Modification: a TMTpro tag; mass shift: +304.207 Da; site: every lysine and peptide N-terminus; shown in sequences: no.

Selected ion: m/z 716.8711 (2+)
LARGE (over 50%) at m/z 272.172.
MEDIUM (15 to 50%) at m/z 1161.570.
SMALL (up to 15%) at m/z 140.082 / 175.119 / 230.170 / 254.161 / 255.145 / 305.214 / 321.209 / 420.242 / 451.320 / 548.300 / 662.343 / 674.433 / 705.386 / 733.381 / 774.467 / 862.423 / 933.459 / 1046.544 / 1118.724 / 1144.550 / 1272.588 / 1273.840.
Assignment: DQNAEALDPR - secure
Precursor error: -0.1 ppm; Intensity explained: 92%; Backbone bonds with an ion: 9 of 9; Source protein: Ankyrin repeat domain-containing protein 13A (Ankrd13a, Q80UP5); Position in protein: 31-40
What each peak is: 175.119 y1 | 254.161 y2-H2O | 255.145 y2-NH3 | 272.172 y2 | 305.214 whole tag | 420.242 b1 | 548.300 b2 | 662.343 b3 | 705.386 a4 | 733.381 b4 | 862.423 b5 | 933.459 b6 | 1046.544 b7 | 1144.550 b8-NH3 | 1161.570 b8

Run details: The sample originates from Mus musculus. Conditions of this sample: strain: C57BL/6J; genotype: wild type; mixed in run: ages 6, 15, 24 and 30 months. Digestion protease: trypsin. Data acquired on Orbitrap Fusion Lumos.